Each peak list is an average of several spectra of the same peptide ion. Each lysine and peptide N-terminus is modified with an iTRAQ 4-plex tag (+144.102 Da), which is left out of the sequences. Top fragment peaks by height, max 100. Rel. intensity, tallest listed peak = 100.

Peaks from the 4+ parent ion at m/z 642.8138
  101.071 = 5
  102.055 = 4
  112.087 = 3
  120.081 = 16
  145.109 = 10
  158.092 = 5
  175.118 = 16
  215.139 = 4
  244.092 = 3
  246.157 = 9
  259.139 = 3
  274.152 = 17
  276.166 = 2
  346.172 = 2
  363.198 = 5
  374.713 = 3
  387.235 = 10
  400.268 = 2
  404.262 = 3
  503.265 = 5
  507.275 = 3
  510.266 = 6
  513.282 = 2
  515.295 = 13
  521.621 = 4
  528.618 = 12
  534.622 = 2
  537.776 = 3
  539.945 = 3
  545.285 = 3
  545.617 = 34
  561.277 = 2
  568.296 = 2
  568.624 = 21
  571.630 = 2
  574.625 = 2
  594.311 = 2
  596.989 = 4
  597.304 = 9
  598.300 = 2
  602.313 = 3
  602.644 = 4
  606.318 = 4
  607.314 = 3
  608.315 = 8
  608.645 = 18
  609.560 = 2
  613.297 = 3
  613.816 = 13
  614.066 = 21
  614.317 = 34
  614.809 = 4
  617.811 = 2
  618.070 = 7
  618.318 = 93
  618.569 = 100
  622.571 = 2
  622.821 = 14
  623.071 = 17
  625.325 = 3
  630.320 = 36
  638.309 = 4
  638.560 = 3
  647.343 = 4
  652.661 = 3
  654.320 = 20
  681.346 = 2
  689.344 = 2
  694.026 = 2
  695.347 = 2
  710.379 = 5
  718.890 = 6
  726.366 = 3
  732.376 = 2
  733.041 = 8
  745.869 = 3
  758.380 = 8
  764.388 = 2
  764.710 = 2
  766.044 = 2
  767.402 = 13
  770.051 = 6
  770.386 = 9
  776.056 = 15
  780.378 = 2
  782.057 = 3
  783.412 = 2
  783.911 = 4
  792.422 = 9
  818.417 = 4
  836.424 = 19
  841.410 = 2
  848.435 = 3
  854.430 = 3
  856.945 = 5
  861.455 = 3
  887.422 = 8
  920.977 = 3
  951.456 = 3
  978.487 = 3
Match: ELQDQEFGKRDS(ph)LGSFSTR (99%)
Formula: C101[13C]6H171N30[15N]2O39P
From protein: 182 kDa tankyrase-1-binding protein (Tnks1bp1, P58871)
Taxon: Mus musculus
Residues the ladder does not order: F7-R10
Peaks accounted for:
101.071 imm Q
102.055 imm E
112.087 imm R-NH3
120.081 imm F
145.109 intact tag
158.092 y1-NH3
175.118 y1
244.092 int(QD)
246.157 a1
259.139 y2-NH3
274.152 b1
276.166 y2
346.172 y3-NH3
363.198 y3
387.235 b2
507.275 b10^3
510.266 y4
515.295 b3
545.617 b11^3
561.277 y13^3
597.304 y5
598.300 y5 iso1
613.297 b4-NH3
618.318 prec-H3PO4^4
618.569 prec-H3PO4^4 iso1
630.320 b4
638.309 prec-H2O^4
638.560 prec-NH3^4
654.320 y6
718.890 y12-H3PO4^2
758.380 b5
767.402 y7
792.422 y13-H3PO4^2
836.424 y8-H3PO4
841.410 y13^2
856.945 y14-H3PO4^2
887.422 b6
920.977 y15-H3PO4^2
951.456 y9-H3PO4
978.487 y16-H3PO4^2

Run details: The biological material was derived from Mus musculus. Spectra were acquired by HCD fragmentation.